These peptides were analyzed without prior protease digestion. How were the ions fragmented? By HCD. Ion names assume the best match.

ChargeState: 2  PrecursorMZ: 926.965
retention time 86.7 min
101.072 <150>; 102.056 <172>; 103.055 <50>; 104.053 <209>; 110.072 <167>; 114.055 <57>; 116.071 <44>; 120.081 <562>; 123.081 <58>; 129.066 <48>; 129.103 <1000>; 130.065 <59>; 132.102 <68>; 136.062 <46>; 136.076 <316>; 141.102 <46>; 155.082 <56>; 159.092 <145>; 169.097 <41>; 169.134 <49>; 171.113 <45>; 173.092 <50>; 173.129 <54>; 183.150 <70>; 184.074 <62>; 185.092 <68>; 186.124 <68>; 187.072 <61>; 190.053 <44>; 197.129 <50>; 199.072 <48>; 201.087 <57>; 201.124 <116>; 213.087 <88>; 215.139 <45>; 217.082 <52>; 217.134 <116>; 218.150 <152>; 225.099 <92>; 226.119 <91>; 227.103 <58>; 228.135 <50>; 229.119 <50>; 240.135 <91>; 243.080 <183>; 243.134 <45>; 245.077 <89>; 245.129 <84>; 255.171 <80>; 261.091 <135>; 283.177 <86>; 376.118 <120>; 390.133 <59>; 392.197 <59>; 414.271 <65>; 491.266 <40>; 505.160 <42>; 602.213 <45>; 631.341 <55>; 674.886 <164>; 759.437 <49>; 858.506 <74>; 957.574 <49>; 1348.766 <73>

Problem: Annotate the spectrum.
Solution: {"218.15": "y2", "631.34": "y6", "759.44": "y7", "858.51": "y8", "957.57": "y9", "1348.77": "y12", "674.89": "y12 2+", "261.09": "b2", "390.13": "b3", "505.16": "b4", "602.21": "b5", "201.12": "y2-NH3", "243.08": "b2-H2O", "102.06": "a1", "376.12": "MED internal", "392.20": "PFF internal", "491.27": "PFFV internal", "101.07": "Q immonium", "104.05": "M immonium", "120.08": "F immonium"}

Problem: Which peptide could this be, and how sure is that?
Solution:
#1 [Acetyl]-SMEDPFFVVKGEVQKA (prob. 99%)